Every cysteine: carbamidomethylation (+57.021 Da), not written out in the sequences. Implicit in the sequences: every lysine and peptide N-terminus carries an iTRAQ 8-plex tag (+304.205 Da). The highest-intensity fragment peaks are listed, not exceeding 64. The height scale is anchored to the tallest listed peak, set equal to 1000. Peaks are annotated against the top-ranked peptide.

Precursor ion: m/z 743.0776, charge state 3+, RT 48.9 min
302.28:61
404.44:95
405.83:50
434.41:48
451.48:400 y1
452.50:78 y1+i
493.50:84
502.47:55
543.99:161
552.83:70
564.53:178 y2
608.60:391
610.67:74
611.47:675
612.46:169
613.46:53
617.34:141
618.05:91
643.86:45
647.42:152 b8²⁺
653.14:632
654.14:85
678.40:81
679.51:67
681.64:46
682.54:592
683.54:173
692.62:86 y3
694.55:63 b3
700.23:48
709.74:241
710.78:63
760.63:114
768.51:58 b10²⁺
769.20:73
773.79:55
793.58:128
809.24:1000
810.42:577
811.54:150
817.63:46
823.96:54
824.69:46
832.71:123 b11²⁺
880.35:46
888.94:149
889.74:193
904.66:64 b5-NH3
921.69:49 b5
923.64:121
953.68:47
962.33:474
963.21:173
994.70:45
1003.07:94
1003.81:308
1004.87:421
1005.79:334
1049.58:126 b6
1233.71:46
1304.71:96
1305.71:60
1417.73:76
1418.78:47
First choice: EFLNLQDENQQLK
Match probability: 0.90
Could also be: nothing close
Modified residues: only the fixed ones
Molecular formula: C84[13C]14H159N25[15N]2O31
Matched intensity: 13%

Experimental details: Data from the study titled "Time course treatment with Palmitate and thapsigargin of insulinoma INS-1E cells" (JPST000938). Species sampled: Rattus rattus. Protein digestion was performed with trypsin. Fragmentation was carried out by CID, with LTQ Orbitrap Velos as the instrument. Fragment tolerance: 0.5 m/z.